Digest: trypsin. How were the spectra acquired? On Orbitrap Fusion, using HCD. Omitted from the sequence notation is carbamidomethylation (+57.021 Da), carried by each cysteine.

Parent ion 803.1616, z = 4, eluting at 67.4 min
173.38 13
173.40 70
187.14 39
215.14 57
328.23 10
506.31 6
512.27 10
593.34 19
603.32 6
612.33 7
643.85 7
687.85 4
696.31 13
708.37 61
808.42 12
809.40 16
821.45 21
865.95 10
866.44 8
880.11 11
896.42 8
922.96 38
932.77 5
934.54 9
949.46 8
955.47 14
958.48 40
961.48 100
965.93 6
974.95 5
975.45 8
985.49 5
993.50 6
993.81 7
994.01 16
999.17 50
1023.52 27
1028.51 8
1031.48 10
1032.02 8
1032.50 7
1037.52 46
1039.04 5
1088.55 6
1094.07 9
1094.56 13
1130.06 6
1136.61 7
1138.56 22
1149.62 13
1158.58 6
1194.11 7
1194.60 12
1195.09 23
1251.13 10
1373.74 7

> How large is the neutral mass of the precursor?
3208.617 Da = 4 × (m/z − 1.00728).

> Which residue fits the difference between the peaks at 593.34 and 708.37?
The observed gap, 115.03, agrees with the residue mass of asparagine (N) with deamidation, 115.03.

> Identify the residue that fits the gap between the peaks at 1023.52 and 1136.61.
Subtraction gives 113.09, which matches the residue mass of leucine or isoleucine (L/I) (113.08).

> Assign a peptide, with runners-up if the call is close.
TLIPFHNAELSAANDELSHGSALLN(+0.98)SFLAR
Assignment confidence: almost certain
Also possible: nothing close

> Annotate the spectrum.
y4 506.31 | y5 593.34 | y6 708.37 | y7 821.45 | y8 934.54 | y11 1149.62 | y12(2+) 643.85 | y13 1373.74 | y15(2+) 808.42 | y16(2+) 865.95 | y17(2+) 922.96 | y18(2+) 958.48 | y19(2+) 994.01 | y20(2+) 1037.52 | y21(2+) 1094.07 | y22(2+) 1158.58 | y23(2+) 1194.11 | y24(2+) 1251.13 | y25(3+) 880.11 | y27(3+) 961.48 | y28(3+) 999.17 | b2 215.14 | b3 328.23 | b9 1023.52 | b9(2+) 512.27 | b10 1136.61 | b11(2+) 612.33 | b22(2+) 1138.56 | b23(2+) 1195.09 | y18-H2O(2+) 949.46 | y19-NH3(2+) 985.49 | y20-H2O(2+) 1028.51 | b11-H2O(2+) 603.32 | b22-NH3(2+) 1130.06 | a2 187.14 | internal PFHNAE 696.31 | y23(2+) M+1 1194.60